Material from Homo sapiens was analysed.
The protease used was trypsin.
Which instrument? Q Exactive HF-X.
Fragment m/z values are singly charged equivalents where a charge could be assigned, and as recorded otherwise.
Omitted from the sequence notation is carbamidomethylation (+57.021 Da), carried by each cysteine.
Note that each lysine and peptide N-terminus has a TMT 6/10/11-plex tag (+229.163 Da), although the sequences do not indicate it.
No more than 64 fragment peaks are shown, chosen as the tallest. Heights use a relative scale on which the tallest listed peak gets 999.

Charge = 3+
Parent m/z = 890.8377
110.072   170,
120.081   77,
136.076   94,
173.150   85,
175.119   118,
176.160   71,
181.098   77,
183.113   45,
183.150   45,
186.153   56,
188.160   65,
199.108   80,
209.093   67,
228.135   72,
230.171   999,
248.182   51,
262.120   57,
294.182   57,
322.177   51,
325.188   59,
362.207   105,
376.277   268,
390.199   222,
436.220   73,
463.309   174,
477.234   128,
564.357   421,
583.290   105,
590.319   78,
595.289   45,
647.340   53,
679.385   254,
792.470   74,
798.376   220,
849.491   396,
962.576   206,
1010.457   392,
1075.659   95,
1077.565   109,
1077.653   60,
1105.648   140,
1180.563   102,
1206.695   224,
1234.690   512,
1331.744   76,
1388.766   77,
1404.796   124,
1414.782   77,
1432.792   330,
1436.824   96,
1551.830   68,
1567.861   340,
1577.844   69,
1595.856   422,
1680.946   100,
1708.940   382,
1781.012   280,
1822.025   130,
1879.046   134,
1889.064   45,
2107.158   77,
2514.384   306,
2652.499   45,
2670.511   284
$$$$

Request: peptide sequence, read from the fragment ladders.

The precursor m/z of 890.8377 at charge 3+ translates to a neutral mass of 2669.491 Da.

With water plus a proton (19.018) as the starting point, the y ladder from the C-terminus reads:
y1 376.277: +357.259 = K(+229.16)
y2 463.309: +87.032 = S
y3 564.357: +101.048 = T
y4 679.385: +115.028 = D
y5 792.470: +113.085 = L/I
y6 849.491: +57.021 = G
y7 962.576: +113.085 = L/I
y8 1075.659: +113.083 = L/I
y? 1436.824: +361.165 = residues not identified by this step
Step from the last y ion to MH+: 1233.67 = residues not identified by this step

In the b series, reading runs from the N-terminus and begins at a proton (1.007):
b1 390.199: +389.192 = C(+57.02) with the terminal +229.16
b2 477.234: +87.035 = S
b3 590.319: +113.085 = L/I
b4 647.340: +57.021 = G
b6 1105.648: +458.308 = possibly K(+229.16) + T (order not shown)
b7 1234.690: +129.042 = E
b8 1331.744: +97.054 = P
b9 1432.792: +101.048 = T
b10 1595.856: +163.064 = Y
b11 1708.940: +113.084 = L/I
b12 1822.025: +113.085 = L/I
b13 1879.046: +57.021 = G
b15 2107.158: +228.112 = possibly D + L/I, or E + V, or M + P (order not shown)
What remains between the final b ion and the whole peptide (MH+, less water)? 545.33 = residues not identified by this step

Partial sequence: CSLG<458.308>EPTYLLGLDTSK. I and L are not distinguished.

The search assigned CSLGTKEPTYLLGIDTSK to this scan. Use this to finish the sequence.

The gap of 458.308 is TK[+229.1629], calculated 458.306.
Peptide mass: 2669.492 Da (calculated).

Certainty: very high, 99%
Ion assignments: 376.277 = y1 +K, 463.309 = y2 +S, 564.357 = y3 +T, 679.385 = y4 +D, 792.470 = y5 +I, 849.491 = y6 +G, 962.576 = y7 +L, 1075.659 = y8 +L, 1436.824 = y11 +PTY, 390.199 = b1 +C, 477.234 = b2 +S, 590.319 = b3 +L, 647.340 = b4 +G, 1105.648 = b6 +TK, 1234.690 = b7 +E, 1331.744 = b8 +P, 1432.792 = b9 +T, 1595.856 = b10 +Y, 1708.940 = b11 +L, 1822.025 = b12 +L, 1879.046 = b13 +G, 2107.158 = b15 +ID, 1414.782 = b9-H2O, 1577.844 = b10-H2O, 362.207 = a1, 1077.653 = a6, 1206.695 = a7, 1404.796 = a9, 1567.861 = a10, 1680.946 = a11, 2670.511 = prec, 181.098 = int PT-H2O, 199.108 = int PT, 136.076 = imm. Y, 230.171 = whole tag